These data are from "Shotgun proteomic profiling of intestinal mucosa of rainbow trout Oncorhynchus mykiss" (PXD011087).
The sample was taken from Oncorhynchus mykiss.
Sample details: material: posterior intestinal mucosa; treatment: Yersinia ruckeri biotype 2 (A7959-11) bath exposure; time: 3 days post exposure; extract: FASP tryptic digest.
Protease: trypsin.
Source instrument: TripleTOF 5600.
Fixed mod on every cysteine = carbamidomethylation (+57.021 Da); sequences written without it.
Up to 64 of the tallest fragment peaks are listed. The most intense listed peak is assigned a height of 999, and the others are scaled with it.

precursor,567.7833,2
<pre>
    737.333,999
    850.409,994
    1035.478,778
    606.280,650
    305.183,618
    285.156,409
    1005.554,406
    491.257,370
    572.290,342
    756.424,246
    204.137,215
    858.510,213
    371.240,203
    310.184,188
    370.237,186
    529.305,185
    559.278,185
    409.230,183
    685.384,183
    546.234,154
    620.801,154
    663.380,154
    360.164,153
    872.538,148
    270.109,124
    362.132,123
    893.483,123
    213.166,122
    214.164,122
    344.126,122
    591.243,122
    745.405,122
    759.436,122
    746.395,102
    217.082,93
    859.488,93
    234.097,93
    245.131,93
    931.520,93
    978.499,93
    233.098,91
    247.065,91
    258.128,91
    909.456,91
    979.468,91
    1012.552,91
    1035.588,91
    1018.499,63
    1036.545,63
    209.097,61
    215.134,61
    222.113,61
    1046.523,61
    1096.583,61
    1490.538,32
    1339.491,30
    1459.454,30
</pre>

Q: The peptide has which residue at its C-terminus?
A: Lysine (K)

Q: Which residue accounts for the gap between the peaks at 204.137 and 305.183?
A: Gap: 101.046 | Match: threonine (T) | Residue mass: 101.048

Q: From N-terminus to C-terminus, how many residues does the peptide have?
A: The peptide is 10 residues long.

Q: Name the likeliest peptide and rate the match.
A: VGQLMDWTGK
Chance of being right: 0.99

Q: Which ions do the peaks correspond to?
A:
204.137 → y_2
245.131 → LM internal
285.156 → b_3
305.183 → y_3
360.164 → y_6-H2O++
491.257 → y_4
546.234 → LMDW internal
559.278 → p-NH3++
606.280 → y_5
737.333 → y_6
850.409 → y_7
1035.478 → y_9

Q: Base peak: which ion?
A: The identity of the m/z 737.333 peak is y_6: the last 6 residues (MDWTGK), charge 1+.